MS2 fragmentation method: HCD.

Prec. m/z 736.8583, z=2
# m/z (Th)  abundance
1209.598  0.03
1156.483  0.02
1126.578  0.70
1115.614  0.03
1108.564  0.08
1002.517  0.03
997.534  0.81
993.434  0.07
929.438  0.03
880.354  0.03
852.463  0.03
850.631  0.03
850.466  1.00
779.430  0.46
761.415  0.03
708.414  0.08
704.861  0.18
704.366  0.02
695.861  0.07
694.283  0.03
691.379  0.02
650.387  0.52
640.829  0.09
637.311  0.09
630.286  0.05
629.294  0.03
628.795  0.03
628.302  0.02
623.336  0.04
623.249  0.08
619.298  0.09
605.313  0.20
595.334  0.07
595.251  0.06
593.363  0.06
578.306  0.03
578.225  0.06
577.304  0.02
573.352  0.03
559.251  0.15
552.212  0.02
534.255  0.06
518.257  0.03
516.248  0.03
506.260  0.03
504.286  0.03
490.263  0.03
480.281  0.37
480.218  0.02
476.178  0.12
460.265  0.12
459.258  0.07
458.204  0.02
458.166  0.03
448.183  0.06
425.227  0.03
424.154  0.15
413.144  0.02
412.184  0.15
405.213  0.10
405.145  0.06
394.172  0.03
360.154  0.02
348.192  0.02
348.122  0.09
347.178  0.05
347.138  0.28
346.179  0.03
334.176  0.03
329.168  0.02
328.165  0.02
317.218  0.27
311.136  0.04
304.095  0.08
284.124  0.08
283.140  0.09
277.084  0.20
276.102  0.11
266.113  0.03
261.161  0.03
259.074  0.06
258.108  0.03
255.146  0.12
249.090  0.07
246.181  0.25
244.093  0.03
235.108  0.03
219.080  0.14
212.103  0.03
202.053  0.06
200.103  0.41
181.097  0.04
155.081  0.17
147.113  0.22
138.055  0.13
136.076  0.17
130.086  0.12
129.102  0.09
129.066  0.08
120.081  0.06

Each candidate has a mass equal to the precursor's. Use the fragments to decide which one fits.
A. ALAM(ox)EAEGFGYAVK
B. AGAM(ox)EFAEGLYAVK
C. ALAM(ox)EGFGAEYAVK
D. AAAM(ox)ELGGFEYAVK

B: AGAM(ox)EFAEGLYAVK. The matched b and y ions number 6 for A, 19 for B, 6 for C and 6 for D.

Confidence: 0.99
Peak assignments:
mz,ion
120.08,imm. F
129.07,b2
129.10,y1-18
130.09,y1-17
136.08,imm. Y
147.11,y1
200.10,b3
219.08,int(AM(ox))
235.11,int(YA)
246.18,y2
249.09,int(M(ox)E-28)
258.11,int(AEG)
259.07,int(M(ox)E-18)
276.10,int(GAM(ox))
277.08,int(M(ox)E)
283.14,b4-64
317.22,y3
334.18,int(GLY)
347.14,b4
348.12,int(AM(ox)E)
348.19,int(LYA)
405.15,int(GAM(ox)E)
405.21,int(GLYA)
412.18,b5-64
424.15,int(M(ox)EF)
448.18,a5
458.17,b5-18
476.18,b5
480.28,y4
490.26,y9-18^2
559.25,b6-64
593.36,y5
595.25,a6
605.31,y11-64^2
623.25,b6
628.30,y11-18^2
628.80,y11-17^2
629.29,y11-17^2+i
630.29,b7-64
637.31,y11^2
650.39,y6
694.28,b7
704.86,prec-64^2
761.42,y7-18
779.43,y7
850.47,y8
880.35,b9
929.44,b10-64
993.43,b10
997.53,y9
1108.56,y10-18
1126.58,y10